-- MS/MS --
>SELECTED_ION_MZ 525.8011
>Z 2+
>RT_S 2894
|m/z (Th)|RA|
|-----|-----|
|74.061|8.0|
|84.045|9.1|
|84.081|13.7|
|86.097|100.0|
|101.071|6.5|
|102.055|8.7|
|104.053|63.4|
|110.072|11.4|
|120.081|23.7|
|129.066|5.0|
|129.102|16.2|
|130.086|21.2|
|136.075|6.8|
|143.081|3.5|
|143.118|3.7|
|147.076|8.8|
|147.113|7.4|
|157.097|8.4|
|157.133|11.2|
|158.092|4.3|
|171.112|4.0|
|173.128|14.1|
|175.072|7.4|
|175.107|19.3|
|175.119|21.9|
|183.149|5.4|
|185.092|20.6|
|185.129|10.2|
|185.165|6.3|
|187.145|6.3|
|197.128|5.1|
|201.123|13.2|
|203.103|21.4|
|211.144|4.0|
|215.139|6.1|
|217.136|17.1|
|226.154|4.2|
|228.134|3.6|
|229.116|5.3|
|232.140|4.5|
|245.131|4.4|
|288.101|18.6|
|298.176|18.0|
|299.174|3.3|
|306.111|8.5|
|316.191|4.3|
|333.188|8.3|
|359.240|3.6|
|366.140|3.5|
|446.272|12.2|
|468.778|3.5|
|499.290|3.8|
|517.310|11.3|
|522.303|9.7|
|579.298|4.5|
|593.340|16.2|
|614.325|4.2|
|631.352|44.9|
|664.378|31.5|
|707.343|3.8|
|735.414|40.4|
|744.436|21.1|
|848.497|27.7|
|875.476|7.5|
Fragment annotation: a1 = 74.061, immonium L/I = 86.097, immonium Y = 136.075, int(AA) = 143.081, int(LA-CO) = 157.133, y1-NH3 = 158.092, a2 = 175.107, y1 = 175.119, b2-H2O = 185.092, int(LA) = 185.129, int(TL-CO) = 187.145, int(TL-H2O) = 197.128, b2 = 203.103, int(TL) = 215.139, b3-H2O = 298.176, b3 = 316.191, y3 = 359.240, y4 = 522.303, y5 = 593.340, y6 = 664.378, y7 = 735.414, y8 = 848.497
Peptide matches:
1. TTLAAAYALR (high, 99%)
Mods: none
Molecular formula: C47H79N13O14
Cleavages seen: 7 of 9
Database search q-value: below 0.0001
Species: Myxococcus xanthus
Precursor neutral mass: 1049.588 Da
Residues whose order the peaks leave open: A8-L9

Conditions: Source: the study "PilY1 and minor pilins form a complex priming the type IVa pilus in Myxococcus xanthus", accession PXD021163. In terms of species, the sample is from Myxococcus xanthus DK 1622. The sample: strain: DK1622 derivative. Protease used: trypsin. Measurements were performed with Q Exactive as the instrument.